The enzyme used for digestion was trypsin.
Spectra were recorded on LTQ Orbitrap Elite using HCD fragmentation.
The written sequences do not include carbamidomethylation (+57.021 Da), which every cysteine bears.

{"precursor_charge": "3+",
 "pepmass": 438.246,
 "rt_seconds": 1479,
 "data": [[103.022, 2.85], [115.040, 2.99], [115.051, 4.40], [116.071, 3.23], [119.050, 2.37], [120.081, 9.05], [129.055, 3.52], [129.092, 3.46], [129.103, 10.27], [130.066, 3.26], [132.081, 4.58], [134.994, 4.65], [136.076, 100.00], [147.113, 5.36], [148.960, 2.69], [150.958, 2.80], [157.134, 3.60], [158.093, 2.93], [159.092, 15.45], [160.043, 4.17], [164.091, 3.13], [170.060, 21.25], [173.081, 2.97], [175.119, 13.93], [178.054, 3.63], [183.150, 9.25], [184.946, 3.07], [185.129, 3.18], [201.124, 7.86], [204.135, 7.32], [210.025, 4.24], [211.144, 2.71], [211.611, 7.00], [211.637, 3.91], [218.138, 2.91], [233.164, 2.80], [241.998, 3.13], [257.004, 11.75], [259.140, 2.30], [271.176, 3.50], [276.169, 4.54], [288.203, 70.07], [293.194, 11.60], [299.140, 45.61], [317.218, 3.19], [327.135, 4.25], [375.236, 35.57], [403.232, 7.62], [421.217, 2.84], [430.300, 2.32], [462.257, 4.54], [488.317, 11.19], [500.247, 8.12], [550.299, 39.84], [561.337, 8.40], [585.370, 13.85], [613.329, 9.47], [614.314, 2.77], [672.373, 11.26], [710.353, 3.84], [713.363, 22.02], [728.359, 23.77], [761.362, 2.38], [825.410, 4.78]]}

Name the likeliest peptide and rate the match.
LSTPNQSPLSIR (very strong, 99%)

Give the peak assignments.
158.093 -> y1-NH3, 175.119 -> y1, 201.124 -> b2, 271.176 -> y2-NH3, 288.203 -> y2, 293.194 -> y5++, 375.236 -> y3, 488.317 -> y4, 585.370 -> y5, 710.353 -> b7-H2O, 728.359 -> b7, 825.410 -> b8